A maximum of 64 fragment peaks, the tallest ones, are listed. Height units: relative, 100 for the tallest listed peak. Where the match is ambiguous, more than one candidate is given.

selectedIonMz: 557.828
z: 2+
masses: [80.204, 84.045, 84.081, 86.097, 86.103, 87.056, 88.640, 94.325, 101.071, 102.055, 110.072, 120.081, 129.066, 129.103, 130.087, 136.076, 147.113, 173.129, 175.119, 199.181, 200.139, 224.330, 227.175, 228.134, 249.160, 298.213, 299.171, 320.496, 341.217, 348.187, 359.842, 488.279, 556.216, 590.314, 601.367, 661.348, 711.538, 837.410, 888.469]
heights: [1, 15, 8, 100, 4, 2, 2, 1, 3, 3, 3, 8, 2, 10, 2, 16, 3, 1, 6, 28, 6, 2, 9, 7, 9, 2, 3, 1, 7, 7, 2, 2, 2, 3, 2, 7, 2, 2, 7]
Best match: ILNLALESNK [0.99]
Chemical formula: C49H87N13O16; Share of listed intensity explained: 74%; Backbone bonds with an ion: 6 of 9; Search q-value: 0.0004; Protein match: AP-2 complex subunit alpha (SMACR_09495, A0A8S8ZK12); Neutral mass: 1113.641 Da; Order not fixed by the main ion series: L6-E7, S8-N9
Fragment ions: y1 147.113; y3 348.187; y5 590.314; y6 661.348; b2 227.175; b3 341.217; y1-H2O 129.103; y1-NH3 130.087; a2 199.181; int. LN-CO 200.139; int. LN 228.134; int. LAL 298.213; int. NLA 299.171; imm(E-H2O) 84.045; imm(K-NH3) 84.081; imm(L/I) 86.097; imm(N) 87.056; imm(E) 102.055

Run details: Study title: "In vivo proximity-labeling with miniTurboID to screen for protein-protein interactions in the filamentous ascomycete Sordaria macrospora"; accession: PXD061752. The material is from Sordaria macrospora. Peptides were produced with trypsin as the protease. Which instrument? Q Exactive HF. Fragments with a clear isotope pattern were recalculated as singly charged ions.